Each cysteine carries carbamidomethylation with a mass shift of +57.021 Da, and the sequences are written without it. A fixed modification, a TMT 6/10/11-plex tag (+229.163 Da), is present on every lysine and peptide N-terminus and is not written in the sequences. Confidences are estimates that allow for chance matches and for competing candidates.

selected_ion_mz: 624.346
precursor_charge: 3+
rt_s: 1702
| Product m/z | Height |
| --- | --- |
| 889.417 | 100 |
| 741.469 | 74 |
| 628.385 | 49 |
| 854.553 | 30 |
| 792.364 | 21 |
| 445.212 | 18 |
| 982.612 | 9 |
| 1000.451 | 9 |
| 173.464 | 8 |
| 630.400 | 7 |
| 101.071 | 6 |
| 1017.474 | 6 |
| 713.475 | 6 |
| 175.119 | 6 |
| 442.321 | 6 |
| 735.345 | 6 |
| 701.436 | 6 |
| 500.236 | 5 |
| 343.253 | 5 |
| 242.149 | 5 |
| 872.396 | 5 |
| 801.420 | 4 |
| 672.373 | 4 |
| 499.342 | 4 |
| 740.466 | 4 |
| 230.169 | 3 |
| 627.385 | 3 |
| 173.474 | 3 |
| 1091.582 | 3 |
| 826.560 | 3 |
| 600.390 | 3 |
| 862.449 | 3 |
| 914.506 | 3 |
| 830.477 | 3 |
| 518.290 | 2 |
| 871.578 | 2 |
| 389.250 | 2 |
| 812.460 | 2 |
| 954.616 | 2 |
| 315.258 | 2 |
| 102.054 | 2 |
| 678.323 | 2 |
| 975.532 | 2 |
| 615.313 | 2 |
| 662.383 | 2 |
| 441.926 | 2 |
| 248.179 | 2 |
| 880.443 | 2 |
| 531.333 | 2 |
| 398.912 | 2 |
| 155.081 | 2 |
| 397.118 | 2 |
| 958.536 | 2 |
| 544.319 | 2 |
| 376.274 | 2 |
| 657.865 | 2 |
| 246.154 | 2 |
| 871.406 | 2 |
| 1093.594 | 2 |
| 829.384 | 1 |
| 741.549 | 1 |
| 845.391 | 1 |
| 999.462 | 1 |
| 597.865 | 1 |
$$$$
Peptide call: IVGELLQPGGCETLR
Confidence in the match: 0.99
Runners-up: none in contention
Modified residues: only the fixed ones; Molecular formula: C78[13C]4H140N21[15N]O25S; Calculated mass: 1870.0185 Da; Taxon: Chaetomium thermophilum
Peaks accounted for: 889.42 (y8), 741.47 (b5), 628.39 (b4), 854.55 (b6), 792.36 (y7), 445.21 (y8^2+), 982.61 (b7), 1000.45 (y9-17), 101.07 (Q immonium), 1017.47 (y9), 713.48 (a5), 175.12 (y1), 442.32 (b2), 735.35 (y6), 500.24 (y9-18^2+), 343.25 (b1), 242.15 (internal LQ), 872.40 (y8-17), 499.34 (b3), 230.17 (intact tag), 826.56 (a6), 600.39 (a4), 518.29 (y4), 389.25 (y3), 954.62 (a7), 315.26 (a1), 102.05 (E immonium), 678.32 (y5), 155.08 (internal PG), 871.41 (y8-18), 999.46 (y9-18)

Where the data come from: Biological source: Thermochaetoides thermophila. Sample details: strain: CGMCC 3.17990; material: mycelium; medium: CCM medium; time: 3 days growth; temperature: 30, 50 and 55 °C mixed in one TMT set; fraction: 6. Protein digestion was performed with trypsin. Fragmentation: HCD; instrument: Q Exactive Plus.